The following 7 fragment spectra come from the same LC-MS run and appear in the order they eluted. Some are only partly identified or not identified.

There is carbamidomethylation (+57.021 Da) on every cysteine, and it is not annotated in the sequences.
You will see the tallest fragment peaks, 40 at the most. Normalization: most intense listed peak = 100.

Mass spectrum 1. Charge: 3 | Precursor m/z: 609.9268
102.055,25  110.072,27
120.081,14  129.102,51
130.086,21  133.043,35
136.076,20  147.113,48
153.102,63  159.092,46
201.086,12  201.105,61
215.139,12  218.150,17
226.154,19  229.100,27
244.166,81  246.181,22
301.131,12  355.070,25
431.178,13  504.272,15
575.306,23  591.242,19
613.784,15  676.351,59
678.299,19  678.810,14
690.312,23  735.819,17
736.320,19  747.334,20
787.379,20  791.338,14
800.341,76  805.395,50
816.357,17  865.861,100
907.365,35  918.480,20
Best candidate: PMEDEDRYTTCWPK, 99%
Peak identities: 102.055 = Imm-E, 129.102 = y1-H2O, 130.086 = y1-NH3, 133.043 = Imm-C(cam), 136.076 = Imm-Y, 147.113 = y1, 159.092 = Imm-W, 201.105 = a2, 226.154 = y2-H2O, 229.100 = b2, 244.166 = y2, 613.784 = y9(2+), 735.819 = y11(2+), 736.320 = y11(2+) 13C, 791.338 = y12-H2O(2+), 800.341 = y12(2+), 865.861 = y13(2+)

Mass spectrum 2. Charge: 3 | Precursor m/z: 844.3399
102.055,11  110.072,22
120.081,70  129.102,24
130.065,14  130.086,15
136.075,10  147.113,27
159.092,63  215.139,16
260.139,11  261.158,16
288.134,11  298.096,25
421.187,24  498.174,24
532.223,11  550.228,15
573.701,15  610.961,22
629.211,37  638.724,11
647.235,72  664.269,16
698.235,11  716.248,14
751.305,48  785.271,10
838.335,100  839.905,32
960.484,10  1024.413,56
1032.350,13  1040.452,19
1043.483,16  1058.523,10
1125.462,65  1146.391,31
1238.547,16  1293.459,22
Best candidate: HCAEMSSNN(deam)NFLTWSSNECNK, 60%; else HCAEMSSN(deam)NNFLTWSSNECNK, 35%
Peak identities for the first candidate: 102.055 = Imm-E, 110.072 = Imm-H, 120.081 = Imm-F, 129.102 = y1-H2O, 130.086 = y1-NH3, 147.113 = y1, 159.092 = Imm-W, 215.139 = int(LT), 260.139 = int(TW-CO), 261.158 = y2, 288.134 = int(TW), 298.096 = b2, 421.187 = y3, 498.174 = b4, 532.223 = y4-H2O, 550.228 = y4, 573.701 = b10(2+), 629.211 = b5, 638.724 = b11-NH3(2+), 647.235 = b11(2+), 664.269 = y5, 698.235 = b6-H2O, 716.248 = b6, 751.305 = y6, 785.271 = b7-H2O, 838.335 = y7, 1024.413 = y8, 1032.350 = b9, 1125.462 = y9, 1146.391 = b10, 1238.547 = y10, 1293.459 = b11

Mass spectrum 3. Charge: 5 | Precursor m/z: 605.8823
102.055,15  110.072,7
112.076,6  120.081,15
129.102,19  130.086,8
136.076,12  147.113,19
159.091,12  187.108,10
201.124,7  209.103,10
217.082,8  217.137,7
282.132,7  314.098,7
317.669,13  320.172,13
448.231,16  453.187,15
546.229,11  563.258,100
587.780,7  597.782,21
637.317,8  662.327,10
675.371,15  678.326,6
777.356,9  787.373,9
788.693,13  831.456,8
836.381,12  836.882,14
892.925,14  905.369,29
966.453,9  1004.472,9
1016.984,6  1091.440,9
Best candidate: RYQDVDSETFISTRHVWPEDCEQK, 99%
Peak identities: 102.055 = Imm-E, 110.072 = Imm-H, 120.081 = Imm-F, 129.102 = y1-H2O, 130.086 = y1-NH3, 136.076 = Imm-Y, 147.113 = y1, 159.091 = Imm-W, 201.124 = int(IS), 217.082 = int(SE), 282.132 = b4(2+), 320.172 = b2, 448.231 = b3, 453.187 = y7(2+), 546.229 = y8(2+), 563.258 = b4, 662.327 = b5, 678.326 = y16(3+), 777.356 = b6, 788.693 = y19(3+), 836.381 = y13(2+), 836.882 = y13(2+) 13C, 892.925 = y14(2+), 905.369 = y7, 966.453 = y15(2+), 1016.984 = y16(2+), 1091.440 = y8

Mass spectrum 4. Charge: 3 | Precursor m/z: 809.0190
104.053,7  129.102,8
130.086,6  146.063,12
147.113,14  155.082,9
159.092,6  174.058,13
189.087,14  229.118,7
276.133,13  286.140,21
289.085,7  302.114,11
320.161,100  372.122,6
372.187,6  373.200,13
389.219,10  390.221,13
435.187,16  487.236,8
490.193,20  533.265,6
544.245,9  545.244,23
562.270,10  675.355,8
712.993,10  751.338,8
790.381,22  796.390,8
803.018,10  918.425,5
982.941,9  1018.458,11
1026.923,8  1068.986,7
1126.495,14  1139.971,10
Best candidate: (ac)-MDTAEEDICRVCRSEGTPEK, 90%
Peak identities: 104.053 = Imm-M, 129.102 = y1-H2O, 130.086 = y1-NH3, 146.063 = a1, 147.113 = y1, 174.058 = b1, 229.118 = y4-NH3(2+), 289.085 = b2, 372.122 = b3-H2O, 712.993 = y18(3+), 751.338 = y19(3+), 796.390 = y13(2+), 803.018 = p-H2O(3+), 918.425 = y15(2+), 982.941 = y16(2+), 1018.458 = y17(2+), 1026.923 = b17(2+), 1068.986 = y18(2+), 1126.495 = y19(2+), 1139.971 = b19(2+)

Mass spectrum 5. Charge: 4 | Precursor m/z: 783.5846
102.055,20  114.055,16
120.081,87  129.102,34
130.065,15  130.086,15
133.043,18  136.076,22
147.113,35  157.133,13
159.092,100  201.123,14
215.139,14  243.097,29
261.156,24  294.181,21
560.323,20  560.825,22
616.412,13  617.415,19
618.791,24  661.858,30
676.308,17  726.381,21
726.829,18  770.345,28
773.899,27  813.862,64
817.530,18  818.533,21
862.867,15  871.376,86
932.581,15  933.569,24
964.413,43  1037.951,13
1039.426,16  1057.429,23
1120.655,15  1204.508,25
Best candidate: N(deam)GAGLHTASSCFWDSSTDGSCTVRWENK, 90%
Peak identities: 102.055 = Imm-E, 120.081 = Imm-F, 129.102 = y1-H2O, 130.086 = y1-NH3, 133.043 = Imm-C(cam), 147.113 = y1, 159.092 = Imm-W, 201.123 = int(TV), 261.156 = y2, 618.791 = y10(2+), 676.308 = y11(2+), 726.829 = y12(2+), 770.345 = y13(2+), 813.862 = y14(2+), 862.867 = y15-NH3(2+), 871.376 = y15(2+), 964.413 = y16(2+), 1037.951 = y17(2+), 1039.426 = b11-H2O, 1057.429 = b11, 1204.508 = b12

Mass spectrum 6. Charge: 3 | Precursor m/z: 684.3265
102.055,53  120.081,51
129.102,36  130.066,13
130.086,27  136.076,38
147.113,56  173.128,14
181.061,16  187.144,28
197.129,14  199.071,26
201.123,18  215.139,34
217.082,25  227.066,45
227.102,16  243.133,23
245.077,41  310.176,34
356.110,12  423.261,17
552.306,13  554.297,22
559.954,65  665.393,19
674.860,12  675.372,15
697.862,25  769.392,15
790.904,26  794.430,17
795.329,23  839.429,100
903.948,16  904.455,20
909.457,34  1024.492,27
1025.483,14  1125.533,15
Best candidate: EDEPWRITDN(deam)ELELYK, 99%
Peak identities: 102.055 = a1, 129.102 = y1-H2O, 130.086 = y1-NH3, 136.076 = Imm-Y, 147.113 = y1, 187.144 = int(IT-CO), 197.129 = int(IT-H2O), 215.139 = int(IT), 217.082 = a2, 227.066 = b2-H2O, 227.102 = int(EP), 243.133 = int(EL), 245.077 = b2, 310.176 = y2, 356.110 = b3-H2O, 423.261 = y3, 552.306 = y4, 559.954 = y13(3+), 665.393 = y5, 697.862 = y11(2+), 790.904 = y12(2+), 794.430 = y6, 839.429 = y13(2+), 903.948 = y14(2+), 904.455 = y14(2+) 13C, 909.457 = y7, 1024.492 = y8, 1125.533 = y9

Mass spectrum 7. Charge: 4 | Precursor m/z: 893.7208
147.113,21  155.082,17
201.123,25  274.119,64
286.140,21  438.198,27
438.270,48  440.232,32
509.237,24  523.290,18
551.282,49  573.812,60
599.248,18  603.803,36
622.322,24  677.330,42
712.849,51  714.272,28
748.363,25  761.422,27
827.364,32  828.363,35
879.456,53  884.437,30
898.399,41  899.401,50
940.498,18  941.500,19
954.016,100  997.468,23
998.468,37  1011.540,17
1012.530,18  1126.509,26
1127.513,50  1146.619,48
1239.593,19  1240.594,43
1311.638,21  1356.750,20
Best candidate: TVLGPDTAEPATAEAAVAPPDAGLPLPGLPAEGSPPPK, 60%
Peak identities: 147.113 = y1, 201.123 = b2, 438.198 = int(PPDAG), 438.270 = y4, 440.232 = y9(2+), 551.282 = int(PPDAGL), 573.812 = y12(2+), 879.456 = y9, 884.437 = b9, 954.016 = y20(2+), 1146.619 = y12, 1356.750 = y14

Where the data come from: The sample was obtained from Homo sapiens. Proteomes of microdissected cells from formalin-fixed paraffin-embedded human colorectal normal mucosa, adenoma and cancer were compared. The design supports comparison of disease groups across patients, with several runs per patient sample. Conditions of this sample: material: colorectal tissue, microdissected cells (FFPE); clinical group: adenoma. The proteins had been digested by trypsin. Ions fragmented via HCD.